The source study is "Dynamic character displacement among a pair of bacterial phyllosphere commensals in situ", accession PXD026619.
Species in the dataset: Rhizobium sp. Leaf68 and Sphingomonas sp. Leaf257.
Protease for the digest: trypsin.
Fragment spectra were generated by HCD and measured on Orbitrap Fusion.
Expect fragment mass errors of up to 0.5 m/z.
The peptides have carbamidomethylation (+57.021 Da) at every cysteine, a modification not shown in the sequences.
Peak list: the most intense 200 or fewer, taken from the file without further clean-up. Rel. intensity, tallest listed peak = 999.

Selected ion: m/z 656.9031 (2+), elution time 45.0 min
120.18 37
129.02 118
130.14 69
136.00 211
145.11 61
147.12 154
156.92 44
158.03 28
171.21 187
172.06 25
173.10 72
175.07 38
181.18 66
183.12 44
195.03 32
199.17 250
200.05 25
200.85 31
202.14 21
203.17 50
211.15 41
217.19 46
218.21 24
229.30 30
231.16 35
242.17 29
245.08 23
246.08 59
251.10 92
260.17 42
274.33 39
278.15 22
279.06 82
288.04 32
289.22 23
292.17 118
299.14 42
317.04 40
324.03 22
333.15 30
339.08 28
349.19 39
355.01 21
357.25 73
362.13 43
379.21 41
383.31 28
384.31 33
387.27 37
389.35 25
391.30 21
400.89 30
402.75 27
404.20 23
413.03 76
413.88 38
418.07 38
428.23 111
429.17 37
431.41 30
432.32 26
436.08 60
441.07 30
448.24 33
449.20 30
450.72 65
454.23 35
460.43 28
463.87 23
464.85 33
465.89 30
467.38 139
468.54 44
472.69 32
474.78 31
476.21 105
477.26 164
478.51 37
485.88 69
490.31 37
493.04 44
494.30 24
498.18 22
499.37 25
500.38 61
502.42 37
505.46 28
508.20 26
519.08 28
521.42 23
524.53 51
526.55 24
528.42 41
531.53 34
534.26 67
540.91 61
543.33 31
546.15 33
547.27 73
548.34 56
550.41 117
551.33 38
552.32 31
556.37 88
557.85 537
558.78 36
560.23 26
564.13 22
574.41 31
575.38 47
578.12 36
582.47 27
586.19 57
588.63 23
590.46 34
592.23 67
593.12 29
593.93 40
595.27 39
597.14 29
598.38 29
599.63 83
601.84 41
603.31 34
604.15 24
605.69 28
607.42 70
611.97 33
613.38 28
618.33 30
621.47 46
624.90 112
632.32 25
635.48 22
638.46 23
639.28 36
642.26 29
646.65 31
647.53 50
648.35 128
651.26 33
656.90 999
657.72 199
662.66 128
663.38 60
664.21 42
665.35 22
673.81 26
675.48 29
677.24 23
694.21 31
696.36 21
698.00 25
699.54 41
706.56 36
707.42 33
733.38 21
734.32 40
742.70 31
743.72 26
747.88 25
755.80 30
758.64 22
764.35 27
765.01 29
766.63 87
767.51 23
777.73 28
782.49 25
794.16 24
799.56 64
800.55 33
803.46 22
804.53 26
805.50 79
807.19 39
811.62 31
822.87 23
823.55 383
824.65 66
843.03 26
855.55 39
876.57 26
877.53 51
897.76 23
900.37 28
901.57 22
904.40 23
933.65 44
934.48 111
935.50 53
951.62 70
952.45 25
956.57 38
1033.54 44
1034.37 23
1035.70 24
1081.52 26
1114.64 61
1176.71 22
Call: VVYQGPIKAPIK (confidence 0.99)
Chemical formula: C63H105N15O15
Mass error: +0.1 ppm
Bond coverage: 10 of 11
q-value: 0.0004
Fragment annotation: y1 (147.12) | y2 (260.17) | y3 (357.25) | y4 (428.23) | y5 (556.37) | y7 (766.63) | y8 (823.55) | y9 (951.62) | y10 (1114.64) | y10²⁺ (557.85) | y11²⁺ (607.42) | b2 (199.17) | b3 (362.13) | b4 (490.31) | b5 (547.27) | b9 (956.57) | y1-H2O (129.02) | b2-H2O (181.18) | a2 (171.21) | Y immonium (136.00) | y4 iso1 (429.17) | y7 iso1 (767.51) | y8 iso1 (824.65) | y9 iso1 (952.45)